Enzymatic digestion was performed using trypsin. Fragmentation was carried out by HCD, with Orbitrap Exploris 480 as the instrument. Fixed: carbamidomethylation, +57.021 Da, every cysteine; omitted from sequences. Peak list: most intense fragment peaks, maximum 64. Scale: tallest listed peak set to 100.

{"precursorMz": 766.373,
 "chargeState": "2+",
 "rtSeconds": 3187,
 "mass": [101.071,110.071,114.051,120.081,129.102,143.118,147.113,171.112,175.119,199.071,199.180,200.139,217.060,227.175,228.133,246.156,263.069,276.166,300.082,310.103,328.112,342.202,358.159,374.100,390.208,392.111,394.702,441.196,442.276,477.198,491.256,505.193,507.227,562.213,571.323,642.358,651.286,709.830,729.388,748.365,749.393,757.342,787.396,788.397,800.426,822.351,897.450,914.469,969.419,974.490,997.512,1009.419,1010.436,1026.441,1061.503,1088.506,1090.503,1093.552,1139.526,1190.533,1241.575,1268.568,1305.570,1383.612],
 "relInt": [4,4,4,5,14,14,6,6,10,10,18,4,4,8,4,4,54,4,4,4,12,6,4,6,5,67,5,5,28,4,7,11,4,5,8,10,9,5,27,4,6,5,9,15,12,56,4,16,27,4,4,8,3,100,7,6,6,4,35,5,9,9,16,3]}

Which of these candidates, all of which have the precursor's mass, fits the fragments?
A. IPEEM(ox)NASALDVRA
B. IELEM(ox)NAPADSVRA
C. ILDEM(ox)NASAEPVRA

The answer is C, ILDEM(ox)NASAEPVRA. b and y ions matched in the spectrum: 2 for A, 2 for B and 13 for C.

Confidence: 0.99
Peak labels:
y2+	246.156
y4+	442.276
y5+	571.323
y6+	642.358
y7+	729.388
y8+	800.426
y9+	914.469
y10+	1061.503
y11+	1190.533
y12+	1305.570
y13++	709.830
b2+	227.175
b3+	342.202
y9-NH3+	897.450
y12-CH4SO+	1241.575
b12-H2O+	1268.568
a2+	199.180
internal LDE	358.159
Looks chimeric with: M(ox)DELGFGNCTNTR (2+, m/z 765.82): y1+ 175.119, b2+ 263.069, y2+ 276.166, y3+ 390.208, b3+ 392.111, y4+ 491.256, b4+ 505.193, b5+ 562.213, y5+ 651.286, y7+ 822.351, y8+ 969.419, y9+ 1026.441, y10+ 1139.526